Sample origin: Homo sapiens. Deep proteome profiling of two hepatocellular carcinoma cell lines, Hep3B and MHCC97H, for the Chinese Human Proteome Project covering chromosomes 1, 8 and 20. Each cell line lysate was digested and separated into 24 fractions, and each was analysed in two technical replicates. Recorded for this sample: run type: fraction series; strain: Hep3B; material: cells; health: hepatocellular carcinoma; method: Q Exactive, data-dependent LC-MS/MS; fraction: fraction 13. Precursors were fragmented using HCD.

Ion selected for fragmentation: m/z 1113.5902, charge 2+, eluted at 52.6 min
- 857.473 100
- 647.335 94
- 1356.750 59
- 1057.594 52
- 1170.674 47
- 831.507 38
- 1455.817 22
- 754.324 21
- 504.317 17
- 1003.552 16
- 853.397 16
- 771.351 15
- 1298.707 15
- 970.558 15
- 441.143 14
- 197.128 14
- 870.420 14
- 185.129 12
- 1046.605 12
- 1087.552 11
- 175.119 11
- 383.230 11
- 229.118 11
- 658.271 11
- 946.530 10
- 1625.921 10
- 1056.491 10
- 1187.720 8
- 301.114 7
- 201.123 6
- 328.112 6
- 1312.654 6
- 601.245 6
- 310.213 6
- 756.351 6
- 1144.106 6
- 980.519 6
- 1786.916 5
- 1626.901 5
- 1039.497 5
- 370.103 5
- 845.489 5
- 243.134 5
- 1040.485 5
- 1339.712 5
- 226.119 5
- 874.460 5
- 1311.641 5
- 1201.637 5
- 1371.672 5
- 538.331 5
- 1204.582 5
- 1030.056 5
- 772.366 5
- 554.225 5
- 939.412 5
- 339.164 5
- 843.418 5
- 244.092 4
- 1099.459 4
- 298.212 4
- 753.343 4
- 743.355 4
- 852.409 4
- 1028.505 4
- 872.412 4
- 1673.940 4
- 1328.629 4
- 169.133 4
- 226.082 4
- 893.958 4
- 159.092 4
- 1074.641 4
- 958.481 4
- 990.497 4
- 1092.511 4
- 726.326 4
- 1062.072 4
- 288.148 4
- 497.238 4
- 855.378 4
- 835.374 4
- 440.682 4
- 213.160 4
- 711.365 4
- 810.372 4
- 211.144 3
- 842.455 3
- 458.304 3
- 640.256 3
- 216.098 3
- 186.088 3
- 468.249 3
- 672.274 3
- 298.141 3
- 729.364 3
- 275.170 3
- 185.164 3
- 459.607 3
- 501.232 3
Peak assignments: imm W at 159.092; LV-CO internal at 185.164; a2 at 201.123; LP internal at 211.144; LV internal at 213.160; SQ internal at 216.098; EN-H2O internal at 226.082; b2 at 229.118; LE internal at 243.134; EN internal at 244.092; y2 at 275.170; NEG internal at 301.114; PSTSQ internal at 501.232; b5 at 601.245; b6-H2O at 640.256; y6 at 647.335; b6 at 658.271; a7 at 743.355; b7-H2O at 753.343; b7-NH3 at 754.324; b7 at 771.351; b8-H2O at 852.409; b8-NH3 at 853.397; y8 at 857.473; b8 at 870.420; y9 at 970.558; a9 at 1028.505; b9 at 1056.491; y10 at 1057.594; y11 at 1170.674; y12-NH3 at 1339.712; y12 at 1356.750; y13 at 1455.817; y15 at 1625.921
Possible sequences: {"DLENEGLVWISLPLPSTSQK": 0.99}
Formula: C100H160N24O33
Monoisotopic mass: 2225.1580 Da
Share of listed intensity explained: 58%
Protein match: Cell division cycle-associated protein 2 (CDCA2, Q69YH5)
Observed mass: 2225.166 Da
Order not shown by the fragments: D1-L2, E3-E5, P13-L14, P15-S18, Q19-K20